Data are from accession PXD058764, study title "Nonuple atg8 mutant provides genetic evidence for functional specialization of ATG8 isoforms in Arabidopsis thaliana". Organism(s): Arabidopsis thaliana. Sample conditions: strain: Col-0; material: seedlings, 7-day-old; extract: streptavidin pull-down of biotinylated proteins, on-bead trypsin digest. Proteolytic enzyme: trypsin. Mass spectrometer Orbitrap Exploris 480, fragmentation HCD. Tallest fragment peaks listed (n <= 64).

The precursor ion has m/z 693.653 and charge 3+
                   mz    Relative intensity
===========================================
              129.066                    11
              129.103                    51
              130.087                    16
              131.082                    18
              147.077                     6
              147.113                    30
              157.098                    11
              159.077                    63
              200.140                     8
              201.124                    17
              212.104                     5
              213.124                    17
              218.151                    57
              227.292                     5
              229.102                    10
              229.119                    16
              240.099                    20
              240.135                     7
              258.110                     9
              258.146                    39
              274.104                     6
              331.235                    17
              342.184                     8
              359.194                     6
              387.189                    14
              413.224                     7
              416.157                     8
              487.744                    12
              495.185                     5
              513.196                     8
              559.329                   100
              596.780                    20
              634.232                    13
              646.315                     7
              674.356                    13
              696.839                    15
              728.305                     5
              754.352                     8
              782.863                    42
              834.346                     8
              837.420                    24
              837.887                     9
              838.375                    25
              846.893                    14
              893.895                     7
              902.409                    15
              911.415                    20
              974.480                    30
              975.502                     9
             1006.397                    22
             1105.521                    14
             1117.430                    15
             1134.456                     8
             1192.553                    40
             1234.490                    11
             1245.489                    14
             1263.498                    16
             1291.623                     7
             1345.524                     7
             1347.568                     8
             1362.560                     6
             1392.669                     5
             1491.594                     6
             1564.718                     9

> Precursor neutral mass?
That works out to 2077.937 Da: (m/z − 1.00728) × 3.

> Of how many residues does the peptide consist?
The peptide has 19 residues.

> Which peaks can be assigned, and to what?
y1: 147.113
y2: 218.151
y3: 331.235
y5: 559.329
y6: 674.356
y7: 837.420
y8: 974.480
y8^2+: 487.744
y9: 1105.521
y10: 1192.553
y10^2+: 596.780
y11: 1291.623
y11^2+: 646.315
y12: 1392.669
y12^2+: 696.839
y13^2+: 754.352
y14: 1564.718
y14^2+: 782.863
y15^2+: 846.893
y16^2+: 911.415
b2: 159.077
b3: 258.146
b4: 387.189
y1-H2O: 129.103
y1-NH3: 130.087
y2-H2O: 200.140
y2-NH3: 201.124
y15-H2O^2+: 837.887
y15-NH3^2+: 838.375
y16-H2O^2+: 902.409
b3-H2O: 240.135
a2: 131.082
a4: 359.194
internal GV: 157.098
internal PM: 229.102
internal VE: 229.119
internal EQ-H2O: 240.099
internal EQ: 258.110
internal GDT: 274.104
internal PMI: 342.184
internal PMIA: 413.224
internal HYD: 416.157

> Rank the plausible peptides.
1. TGVEQGDTVSMHYDPMIAK | 0.99